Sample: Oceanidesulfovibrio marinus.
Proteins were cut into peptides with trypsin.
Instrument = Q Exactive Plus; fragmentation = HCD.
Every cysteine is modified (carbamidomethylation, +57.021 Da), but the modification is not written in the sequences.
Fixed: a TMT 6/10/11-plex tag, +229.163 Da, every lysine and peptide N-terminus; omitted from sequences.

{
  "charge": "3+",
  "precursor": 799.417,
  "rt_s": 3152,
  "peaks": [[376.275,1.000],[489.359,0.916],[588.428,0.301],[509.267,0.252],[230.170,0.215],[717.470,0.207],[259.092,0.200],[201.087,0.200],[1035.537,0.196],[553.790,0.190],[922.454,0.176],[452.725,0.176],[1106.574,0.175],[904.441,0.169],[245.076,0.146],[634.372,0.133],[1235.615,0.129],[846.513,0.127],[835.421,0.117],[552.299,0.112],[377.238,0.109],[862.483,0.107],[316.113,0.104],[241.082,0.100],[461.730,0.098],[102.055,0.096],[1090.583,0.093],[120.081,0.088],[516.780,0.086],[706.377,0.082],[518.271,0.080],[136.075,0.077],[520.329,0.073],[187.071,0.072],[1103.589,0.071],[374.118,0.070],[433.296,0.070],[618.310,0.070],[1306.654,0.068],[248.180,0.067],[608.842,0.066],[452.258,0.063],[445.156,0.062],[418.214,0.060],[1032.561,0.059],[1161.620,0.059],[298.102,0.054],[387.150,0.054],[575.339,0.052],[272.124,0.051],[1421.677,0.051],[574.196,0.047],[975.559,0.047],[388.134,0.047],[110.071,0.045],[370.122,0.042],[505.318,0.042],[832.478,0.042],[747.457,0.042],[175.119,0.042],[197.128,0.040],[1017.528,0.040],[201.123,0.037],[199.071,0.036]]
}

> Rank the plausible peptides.
FPTMESLAEADEEEVLK (confidence 99%)

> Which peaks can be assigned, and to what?
y1 376.275, y2 489.359, y3 588.428, intact tag 230.170, y4 717.470, int EE 259.092, int AE 201.087, b7 1035.537, b6 922.454, b8 1106.574, b6-H2O 904.441, int DE 245.076, b9 1235.615, y5 846.513, b5 835.421, b1 377.238, int EAD 316.113, int EE-H2O 241.082, Imm-E 102.055, y7 1090.583, Imm-F 120.081, b4 706.377, int AD 187.071, int DEE 374.118, b10 1306.654, int EADE 445.156, y8 1161.620, int EAD-H2O 298.102, int AEAD 387.150, b3 575.339, int AEA 272.124, b11 1421.677, y6 975.559, int EEE 388.134, int EEE-H2O 370.122, b7-H2O 1017.528, int SL 201.123
Probably mixed in: LVFDQAEALM(ox)AVDINSGK [z=3] - y2 433.296, y3 520.329, y4 634.372, y5 747.457, b5 832.478, y6 862.483, b7 1032.561, b8 1103.589